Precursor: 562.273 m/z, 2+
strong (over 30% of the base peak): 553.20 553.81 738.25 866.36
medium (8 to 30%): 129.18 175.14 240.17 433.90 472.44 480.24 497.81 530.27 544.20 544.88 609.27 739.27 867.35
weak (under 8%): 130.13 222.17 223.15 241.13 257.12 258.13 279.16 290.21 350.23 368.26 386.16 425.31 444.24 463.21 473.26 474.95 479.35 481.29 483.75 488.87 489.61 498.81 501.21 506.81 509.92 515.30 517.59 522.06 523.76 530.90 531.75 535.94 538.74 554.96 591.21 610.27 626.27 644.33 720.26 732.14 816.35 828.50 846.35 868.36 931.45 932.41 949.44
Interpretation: EKKEEW(+3.99)DR (strong)
Mods: oxidation to kynurenine on W6
Monoisotopic mass: 1122.5306 Da
Bonds covered: 7 of 7
Source protein: FACT complex subunit SSRP1 (Ssrp1, Q08943)
Position in protein: 591-598
Residues the ladder does not order: none
Annotated peaks: 175.14 y1 | 240.17 b2-H2O | 258.13 b2 | 290.21 y2 | 368.26 b3-H2O | 433.90 y6^2 | 463.21 y3-NH3 | 480.24 y3 | 481.29 y3 iso1 | 488.87 y7-H2O^2 | 497.81 y7^2 | 515.30 b4 | 553.20 precursor-H2O^2 | 609.27 y4 | 610.27 y4 iso1 | 720.26 y5-H2O | 738.25 y5 | 739.27 y5 iso1 | 866.36 y6 | 867.35 y6 iso1 | 931.45 b7-H2O | 949.44 b7

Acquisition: The biological material was derived from Mus musculus. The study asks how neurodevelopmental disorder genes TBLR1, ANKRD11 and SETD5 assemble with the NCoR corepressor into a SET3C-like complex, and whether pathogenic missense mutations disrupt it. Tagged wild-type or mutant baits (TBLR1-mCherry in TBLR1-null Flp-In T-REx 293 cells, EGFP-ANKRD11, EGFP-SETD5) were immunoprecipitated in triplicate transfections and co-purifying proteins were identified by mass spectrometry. Digest: trypsin. Fragmentation mode: HCD. MS2 resolution: low (0.5 m/z tolerance).